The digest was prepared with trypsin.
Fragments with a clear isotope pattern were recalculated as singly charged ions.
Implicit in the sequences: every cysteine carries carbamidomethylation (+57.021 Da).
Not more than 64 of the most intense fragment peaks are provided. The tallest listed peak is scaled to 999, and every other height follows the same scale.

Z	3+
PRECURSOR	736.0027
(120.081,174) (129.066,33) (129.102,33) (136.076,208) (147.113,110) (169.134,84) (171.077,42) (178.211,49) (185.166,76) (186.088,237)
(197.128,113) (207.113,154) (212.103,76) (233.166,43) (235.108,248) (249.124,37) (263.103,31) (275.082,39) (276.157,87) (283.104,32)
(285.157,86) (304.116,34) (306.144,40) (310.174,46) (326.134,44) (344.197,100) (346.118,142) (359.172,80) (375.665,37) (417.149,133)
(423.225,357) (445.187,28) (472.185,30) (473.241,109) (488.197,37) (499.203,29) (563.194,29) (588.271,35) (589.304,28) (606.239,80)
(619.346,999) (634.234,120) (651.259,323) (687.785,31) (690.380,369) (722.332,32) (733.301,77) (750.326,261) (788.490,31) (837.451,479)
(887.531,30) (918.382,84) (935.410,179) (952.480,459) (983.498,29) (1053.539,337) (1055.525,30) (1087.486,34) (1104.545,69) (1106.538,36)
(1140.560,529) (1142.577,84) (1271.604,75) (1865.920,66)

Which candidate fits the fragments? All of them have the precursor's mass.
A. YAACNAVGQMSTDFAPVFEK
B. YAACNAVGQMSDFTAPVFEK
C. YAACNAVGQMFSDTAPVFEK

A fits best. The b and y ion matches total 16 for A, 14 for B and 13 for C.

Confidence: 99%
Interpreted peaks: y5 (619.346); y10 (1140.560); y7 (837.451); y8 (952.480); y6 (690.380); y3 (423.225); y9 (1053.539); b6 (651.259); b7 (750.326); b2 (235.108); int NA (186.088); Y immonium (136.076); b9 (935.410); F immonium (120.081); a2 (207.113); int ACN (346.118); b6-NH3 (634.234); int PV (197.128); y1 (147.113); int PVFE (473.241); int PVF (344.197); y2 (276.157); int NAV (285.157); int PV-CO (169.134); b9-NH3 (918.382); b7-NH3 (733.301); y11 (1271.604); y5(2+) (310.174); b3 (306.144); int CN (275.082); int STD (304.116); y1-H2O (129.102); a7 (722.332); int DF (263.103); b5-NH3 (563.194); int CNAV (445.187)